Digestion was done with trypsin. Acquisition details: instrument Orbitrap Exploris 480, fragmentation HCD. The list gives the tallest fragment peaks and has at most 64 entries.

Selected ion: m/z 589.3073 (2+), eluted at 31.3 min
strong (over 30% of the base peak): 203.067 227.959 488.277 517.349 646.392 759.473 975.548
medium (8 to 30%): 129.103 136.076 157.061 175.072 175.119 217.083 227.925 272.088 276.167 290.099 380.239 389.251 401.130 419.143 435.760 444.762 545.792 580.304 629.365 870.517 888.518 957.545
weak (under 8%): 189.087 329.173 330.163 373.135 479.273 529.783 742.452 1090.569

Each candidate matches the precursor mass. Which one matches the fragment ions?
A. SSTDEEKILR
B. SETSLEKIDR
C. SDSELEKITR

Select C (SDSELEKITR). Matches among the b and y ions: 4 for A, 4 for B and 16 for C.

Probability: 99%
Fragment matches: 175.072: a2 | 175.119: y1 | 189.087: SE-CO internal | 203.067: b2 | 217.083: SE internal | 272.088: b3-H2O | 276.167: y2 | 290.099: b3 | 380.239: y6²⁺ | 389.251: y3 | 401.130: b4-H2O | 419.143: b4 | 435.760: y7-H2O²⁺ | 444.762: y7²⁺ | 479.273: y8-H2O²⁺ | 488.277: y8²⁺ | 517.349: y4 | 545.792: y9²⁺ | 580.304: parent-H2O²⁺ | 629.365: y5-NH3 | 646.392: y5 | 742.452: y6-NH3 | 759.473: y6 | 888.518: y7 | 957.545: y8-H2O | 975.548: y8 | 1090.569: y9